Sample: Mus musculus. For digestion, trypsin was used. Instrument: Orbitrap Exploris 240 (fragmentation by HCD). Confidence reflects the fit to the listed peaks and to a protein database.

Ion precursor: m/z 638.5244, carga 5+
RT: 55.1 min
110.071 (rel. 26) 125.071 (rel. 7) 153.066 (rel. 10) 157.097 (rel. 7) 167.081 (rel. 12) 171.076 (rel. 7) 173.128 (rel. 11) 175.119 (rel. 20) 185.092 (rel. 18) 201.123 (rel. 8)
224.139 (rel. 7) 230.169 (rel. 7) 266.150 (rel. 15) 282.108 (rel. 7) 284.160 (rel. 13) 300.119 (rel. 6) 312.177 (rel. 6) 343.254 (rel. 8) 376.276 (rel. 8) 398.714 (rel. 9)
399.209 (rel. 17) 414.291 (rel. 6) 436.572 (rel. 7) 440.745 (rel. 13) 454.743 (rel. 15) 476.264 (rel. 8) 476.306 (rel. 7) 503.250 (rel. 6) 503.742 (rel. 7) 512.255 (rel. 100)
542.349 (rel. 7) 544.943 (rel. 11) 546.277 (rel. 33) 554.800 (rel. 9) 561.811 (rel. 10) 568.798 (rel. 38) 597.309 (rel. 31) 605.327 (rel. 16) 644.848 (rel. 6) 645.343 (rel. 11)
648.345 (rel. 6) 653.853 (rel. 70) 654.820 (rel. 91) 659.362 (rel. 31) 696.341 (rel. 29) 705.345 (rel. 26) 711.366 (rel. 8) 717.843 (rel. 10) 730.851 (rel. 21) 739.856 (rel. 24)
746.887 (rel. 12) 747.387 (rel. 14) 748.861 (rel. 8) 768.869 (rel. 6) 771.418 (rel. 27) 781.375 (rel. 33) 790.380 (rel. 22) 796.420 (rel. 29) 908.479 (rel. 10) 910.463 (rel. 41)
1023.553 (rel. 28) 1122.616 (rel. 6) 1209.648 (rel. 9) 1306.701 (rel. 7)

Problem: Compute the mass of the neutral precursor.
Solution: 3187.586 Da, the result of (m/z minus 1.00728) times 5.

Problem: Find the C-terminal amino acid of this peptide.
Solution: R, arginine.

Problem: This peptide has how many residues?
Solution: 27 amino acid residues.

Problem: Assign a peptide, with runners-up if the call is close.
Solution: [+229.1629]-IAQNDHDLGDTSTVADPSVINHLFSHR [0.99]

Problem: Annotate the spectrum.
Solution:
y1 +R 175.119
y2 +H 312.177
y3 +S 399.209
y4 +F 546.277
y5 +L 659.362
y6 +H 796.420
y6^2 398.714
y7 +N 910.463
y8 +I 1023.553
y9 +V 1122.616
y9^2 561.811
y10 +S 1209.648
y10^2 605.327
y11 +P 1306.701
y11^2 653.853
y12^2 +D 711.366
y13^2 +A 746.887
b1 +[+229.1629]-I 343.254
b2 +A 414.291
b3 +Q 542.349
b5 +ND 771.418
b6 +H 908.479
b6^2 454.743
b7^2 +D 512.255
b8^2 +L 568.798
b9^2 +G 597.309
b10^2 +D 654.820
b11^2 +T 705.345
b12^2 +S 748.861
y11-H2O^2 644.848
y11-NH3^2 645.343
b7-H2O^2 503.250
b7-NH3^2 503.742
b11-H2O^2 696.341
b12-H2O^2 739.856
b13-H2O^2 790.380
internal PS-CO 157.097
internal PS-H2O 167.081
internal TV-CO 173.128
internal PS 185.092
internal TV 201.123
internal PSV-H2O 266.150
internal DPS-H2O 282.108
internal PSV 284.160
internal DPS 300.119
internal PSVINH 648.345
immonium H 110.071
tag ion 230.169
y13^2 M+1 747.387

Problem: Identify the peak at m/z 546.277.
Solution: At m/z 546.277: y4, corresponding to the last 4 residues (FSHR), charge 1+.